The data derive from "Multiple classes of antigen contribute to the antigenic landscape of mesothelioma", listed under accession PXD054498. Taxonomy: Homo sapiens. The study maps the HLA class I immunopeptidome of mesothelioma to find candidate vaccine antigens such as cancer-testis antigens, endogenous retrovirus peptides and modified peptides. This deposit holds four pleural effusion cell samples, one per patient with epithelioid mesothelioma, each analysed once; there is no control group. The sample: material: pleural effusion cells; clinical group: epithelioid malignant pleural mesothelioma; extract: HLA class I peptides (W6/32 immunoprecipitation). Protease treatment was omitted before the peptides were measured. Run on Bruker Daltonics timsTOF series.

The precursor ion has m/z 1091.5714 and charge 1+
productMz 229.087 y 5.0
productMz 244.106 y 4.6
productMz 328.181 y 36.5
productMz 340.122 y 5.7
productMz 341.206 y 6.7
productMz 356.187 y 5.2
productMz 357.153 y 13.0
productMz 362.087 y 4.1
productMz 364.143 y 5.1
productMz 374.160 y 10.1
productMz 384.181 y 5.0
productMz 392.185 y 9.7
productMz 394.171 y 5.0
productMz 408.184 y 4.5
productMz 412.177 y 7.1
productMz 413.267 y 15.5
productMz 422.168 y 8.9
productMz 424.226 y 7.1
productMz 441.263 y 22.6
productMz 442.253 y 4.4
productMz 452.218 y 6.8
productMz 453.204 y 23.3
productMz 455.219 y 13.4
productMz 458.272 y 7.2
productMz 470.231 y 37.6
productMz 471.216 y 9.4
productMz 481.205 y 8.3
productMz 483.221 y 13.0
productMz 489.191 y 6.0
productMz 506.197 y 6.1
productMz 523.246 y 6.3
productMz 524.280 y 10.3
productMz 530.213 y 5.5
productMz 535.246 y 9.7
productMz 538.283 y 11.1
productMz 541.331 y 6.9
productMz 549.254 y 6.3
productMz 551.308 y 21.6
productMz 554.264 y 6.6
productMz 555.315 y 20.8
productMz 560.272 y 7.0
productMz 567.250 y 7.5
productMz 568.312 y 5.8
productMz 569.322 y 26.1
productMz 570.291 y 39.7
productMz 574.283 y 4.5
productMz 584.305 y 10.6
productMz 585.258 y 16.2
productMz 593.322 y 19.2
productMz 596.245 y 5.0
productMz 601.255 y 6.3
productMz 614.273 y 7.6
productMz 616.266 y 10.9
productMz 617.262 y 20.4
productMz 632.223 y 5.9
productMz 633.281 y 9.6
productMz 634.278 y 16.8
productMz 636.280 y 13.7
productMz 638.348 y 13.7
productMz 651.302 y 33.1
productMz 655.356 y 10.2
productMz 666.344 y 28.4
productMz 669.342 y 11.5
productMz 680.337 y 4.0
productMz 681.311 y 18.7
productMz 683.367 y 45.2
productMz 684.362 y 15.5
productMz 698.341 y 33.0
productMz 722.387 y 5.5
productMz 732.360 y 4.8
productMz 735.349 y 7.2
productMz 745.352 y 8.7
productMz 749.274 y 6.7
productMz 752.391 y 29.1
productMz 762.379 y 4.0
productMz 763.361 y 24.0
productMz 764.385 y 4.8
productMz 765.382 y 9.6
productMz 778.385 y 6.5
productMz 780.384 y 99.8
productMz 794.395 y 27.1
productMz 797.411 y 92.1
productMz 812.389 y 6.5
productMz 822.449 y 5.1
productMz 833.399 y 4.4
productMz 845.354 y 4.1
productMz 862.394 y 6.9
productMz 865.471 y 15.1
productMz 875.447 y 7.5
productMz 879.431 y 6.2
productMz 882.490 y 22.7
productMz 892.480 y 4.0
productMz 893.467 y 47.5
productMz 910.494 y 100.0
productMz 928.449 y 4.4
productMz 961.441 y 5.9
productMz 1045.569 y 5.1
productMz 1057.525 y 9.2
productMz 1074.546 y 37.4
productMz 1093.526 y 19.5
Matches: {"VLDIQNNLY": "99%"}
Mods: none
Calculated mass: 1090.5659 Da
Precursor mass error: -1.6 ppm
Explained intensity: 51%
Bonds covered: 7 of 8
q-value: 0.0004
From protein: NF-kappa-B inhibitor epsilon (NFKBIE, O00221)
Residues: 286-294
Observed mass: 1090.564 Da
Order taken from the database: V1-L2
Ions assigned: {"229.087": "int(NN)", "328.181": "b3", "356.187": "int(IQN)", "357.153": "int(QNN)", "413.267": "a4", "441.263": "b4", "470.231": "int(IQNN)", "471.216": "int(DIQN)", "523.246": "y4", "541.331": "a5", "551.308": "b5-H2O", "569.322": "b5", "634.278": "y5-NH3", "651.302": "y5", "666.344": "b6-NH3", "683.367": "b6", "684.362": "b6 13C", "764.385": "y6", "780.384": "b7-NH3", "797.411": "b7", "862.394": "y7-NH3", "879.431": "y7", "882.490": "a8", "892.480": "b8-H2O", "893.467": "b8-NH3", "910.494": "b8", "1074.546": "parent-NH3"}